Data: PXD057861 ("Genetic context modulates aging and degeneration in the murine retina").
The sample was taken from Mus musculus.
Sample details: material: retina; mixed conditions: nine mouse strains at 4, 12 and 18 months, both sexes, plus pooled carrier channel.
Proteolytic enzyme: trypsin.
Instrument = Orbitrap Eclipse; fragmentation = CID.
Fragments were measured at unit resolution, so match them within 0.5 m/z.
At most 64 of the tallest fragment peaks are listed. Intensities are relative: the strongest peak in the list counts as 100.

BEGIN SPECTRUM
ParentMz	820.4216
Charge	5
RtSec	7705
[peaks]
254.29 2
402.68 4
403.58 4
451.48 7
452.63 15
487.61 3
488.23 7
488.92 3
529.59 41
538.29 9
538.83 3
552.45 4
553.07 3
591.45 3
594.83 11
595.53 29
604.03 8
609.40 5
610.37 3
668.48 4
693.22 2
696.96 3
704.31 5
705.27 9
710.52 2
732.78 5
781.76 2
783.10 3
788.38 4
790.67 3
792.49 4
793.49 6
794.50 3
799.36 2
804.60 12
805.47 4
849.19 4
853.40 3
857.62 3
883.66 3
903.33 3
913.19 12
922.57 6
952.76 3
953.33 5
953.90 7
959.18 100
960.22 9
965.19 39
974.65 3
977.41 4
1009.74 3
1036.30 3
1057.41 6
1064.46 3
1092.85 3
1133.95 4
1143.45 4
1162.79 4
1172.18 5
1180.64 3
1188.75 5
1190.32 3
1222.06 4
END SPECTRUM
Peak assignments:
y1 +K[+304.2071]: 451.48
y2 +T: 552.45
y3 +G: 609.40
y4 +T: 710.52
b4: 705.27
b5 +V: 804.60
b6++ +V: 452.63
b7 +A: 974.65
b8++ +T: 538.29
b9++ +M: 604.03
y3-H2O: 591.45
y14-H2O++: 913.19
b9-H2O: 1188.75
b5 M+1: 805.47
Best hit: [+304.2071]-VTEAVVATMPEGLTPDLVQEAC[+57.0215]ESELNEATGTK[+304.2071]
Chance of being right: 0.90
Precursor error: +0.8 ppm; Share of listed intensity explained: 20%; Backbone bonds with an ion: 10 of 32; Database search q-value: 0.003; Taxon: Mus musculus; Precursor neutral mass: 4097.072 Da; Order taken from the database: V1-A4, P10-A29